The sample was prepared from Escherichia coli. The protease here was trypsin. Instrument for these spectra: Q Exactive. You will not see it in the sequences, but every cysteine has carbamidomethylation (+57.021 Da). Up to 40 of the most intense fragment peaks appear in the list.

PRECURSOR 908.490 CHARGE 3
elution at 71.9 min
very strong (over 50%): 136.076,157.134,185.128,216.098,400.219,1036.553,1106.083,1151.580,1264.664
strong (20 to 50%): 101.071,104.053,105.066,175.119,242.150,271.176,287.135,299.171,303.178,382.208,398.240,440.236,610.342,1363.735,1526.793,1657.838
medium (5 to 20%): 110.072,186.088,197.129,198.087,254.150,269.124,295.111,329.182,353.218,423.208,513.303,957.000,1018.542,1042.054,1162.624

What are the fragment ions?
101.071 imm Q, 104.053 imm M, 110.072 imm H, 136.076 imm Y, 157.134 a2, 175.119 y1, 185.128 b2, 186.088 GAG internal, 198.087 SQ-18 internal, 216.098 SQ internal, 242.150 QI internal, 254.150 b3-18, 269.124 ASQ-18 internal, 287.135 ASQ internal, 295.111 MY internal, 299.171 QIG internal, 303.178 y2, 329.182 SQI internal, 382.208 b4-18, 400.219 b4, 423.208 y3-17, 440.236 y3, 513.303 b5, 610.342 y5, 957.000 y17(2+), 1018.542 y9-18, 1036.553 y9, 1042.054 y19(2+), 1106.083 y21(2+), 1151.580 y10, 1162.624 y22(2+), 1264.664 y11, 1363.735 y12, 1526.793 y13, 1657.838 y14

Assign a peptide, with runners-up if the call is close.
LASQIGAGLVGVMYVLDEPSIGLHQR (99%)

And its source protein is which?
UvrABC system protein A (uvrA, Q8X5U9), residues 497 to 522.